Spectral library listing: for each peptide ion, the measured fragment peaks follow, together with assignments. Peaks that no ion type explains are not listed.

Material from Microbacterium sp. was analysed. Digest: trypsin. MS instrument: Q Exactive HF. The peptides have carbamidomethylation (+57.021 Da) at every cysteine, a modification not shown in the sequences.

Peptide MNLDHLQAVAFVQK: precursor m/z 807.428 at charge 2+
(120.0812;100) <immonium F>
(258.1437;74) <y2-NH3>
(147.1131;59) <y1>
(275.1716;52) <y2>
(1094.5485;47) <b10 13C>
(246.0904;45) <b2>
(130.0868;44) <y1-NH3>
(129.1028;42) <y1-H2O>
(257.1609;41) <y2-H2O>
(1093.5398;38) <b10>
(923.4513;34) <b8>
(724.3454;30) <b6>
(592.3522;16) <y5>
(1022.5197;14) <b9>
(1240.6217;14) <b11>
(611.2629;13) <b5>
(890.5167;13) <y8>
(852.4099;12) <b7>
(228.1345;12) <int NL>
(374.2414;12) <y3>
How sure: 0.99